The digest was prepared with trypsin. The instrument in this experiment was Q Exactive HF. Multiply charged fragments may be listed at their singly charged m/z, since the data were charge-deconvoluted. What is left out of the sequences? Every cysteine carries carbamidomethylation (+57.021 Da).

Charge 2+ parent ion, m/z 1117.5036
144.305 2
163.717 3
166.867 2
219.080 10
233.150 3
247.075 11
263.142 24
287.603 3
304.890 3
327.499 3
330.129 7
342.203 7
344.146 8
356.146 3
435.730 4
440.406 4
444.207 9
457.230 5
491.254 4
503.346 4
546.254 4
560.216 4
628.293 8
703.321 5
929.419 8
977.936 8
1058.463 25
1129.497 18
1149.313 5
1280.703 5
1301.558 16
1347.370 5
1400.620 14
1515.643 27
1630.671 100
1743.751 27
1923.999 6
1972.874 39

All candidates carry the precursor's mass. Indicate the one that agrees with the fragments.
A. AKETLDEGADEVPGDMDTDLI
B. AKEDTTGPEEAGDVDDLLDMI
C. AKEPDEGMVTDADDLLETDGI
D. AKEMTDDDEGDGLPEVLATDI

The peptide is AKEDTTGPEEAGDVDDLLDMI (B).

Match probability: 0.99
Peak assignments: {"1630.671": "b16", "1743.751": "b17", "1515.643": "b15", "1058.463": "b10", "263.142": "y2", "1129.497": "b11", "1301.558": "b13", "1400.620": "b14", "247.075": "int. DM", "219.080": "int. DM-CO", "444.207": "b4", "929.419": "b9", "628.293": "b6-H2O", "344.146": "int. DDL", "342.203": "int. DLL", "330.129": "int. EEA", "457.230": "int. DDLL", "703.321": "b7", "491.254": "y4", "356.146": "int. PEE"}